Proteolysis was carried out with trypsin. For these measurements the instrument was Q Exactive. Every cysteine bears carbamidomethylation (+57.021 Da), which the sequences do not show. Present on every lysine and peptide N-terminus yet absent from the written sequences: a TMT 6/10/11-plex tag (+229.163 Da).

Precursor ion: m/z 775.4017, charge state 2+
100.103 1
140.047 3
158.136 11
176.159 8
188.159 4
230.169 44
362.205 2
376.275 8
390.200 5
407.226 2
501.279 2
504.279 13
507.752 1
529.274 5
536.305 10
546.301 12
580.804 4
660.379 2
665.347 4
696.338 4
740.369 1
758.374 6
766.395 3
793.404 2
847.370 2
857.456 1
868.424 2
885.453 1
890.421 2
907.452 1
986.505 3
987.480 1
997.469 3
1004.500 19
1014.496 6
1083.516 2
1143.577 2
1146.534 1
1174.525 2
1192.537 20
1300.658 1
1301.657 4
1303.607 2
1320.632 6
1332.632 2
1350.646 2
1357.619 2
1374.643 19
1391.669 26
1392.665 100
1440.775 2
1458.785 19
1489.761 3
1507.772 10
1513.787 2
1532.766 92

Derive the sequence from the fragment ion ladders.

The precursor at m/z 775.4017 with charge 2+ has a neutral mass of 1548.789 Da.

Start at 19.018 (water plus a proton) and follow the y series from the C-terminus:
y1 376.275: +357.257 = K(+229.16)
y2 536.305: +160.030 = C(+57.02)
y3 665.347: +129.042 = E
y4 793.404: +128.057 = Q
y5 907.452: +114.048 = N
y6 1004.500: +97.048 = P
Delta mass, final y ion to intact peptide (MH+): 545.30 = a gap that may be C(+57.02) + R, after taking off the terminal +229.16 (this step gives no order)

b series from the N-terminal end, starting value H+ (1.007):
b1 390.200: +389.193 = C(+57.02) with the terminal +229.16
b2 546.301: +156.101 = R
b 885.453: +339.152 = unidentified residues
b 1014.496: +129.043 = E
b 1174.525: +160.029 = C(+57.02)
Final b -> MH+ less water: 357.26 = K(+229.16)

With a calculated mass of 1548.791 Da, CRPNQECK is the matched peptide.

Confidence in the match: 99%
Fragment assignments: 376.275: y1 +K, 536.305: y2 +C, 665.347: y3 +E, 793.404: y4 +Q, 907.452: y5 +N, 1004.500: y6 +P, 580.804: y7++ +R, 390.200: b1 +C, 546.301: b2 +R, 885.453: b5 +PNQ, 1014.496: b6 +E, 507.752: b6++, 1174.525: b7 +C, 890.421: y5-NH3, 987.480: y6-NH3, 1143.577: y7-NH3, 529.274: b2-NH3, 740.369: b4-NH3, 868.424: b5-NH3, 997.469: b6-NH3, 362.205: a1, 857.456: a5, 986.505: a6, 1146.534: a7, 766.395: parent-H2O++, 230.169: tag ion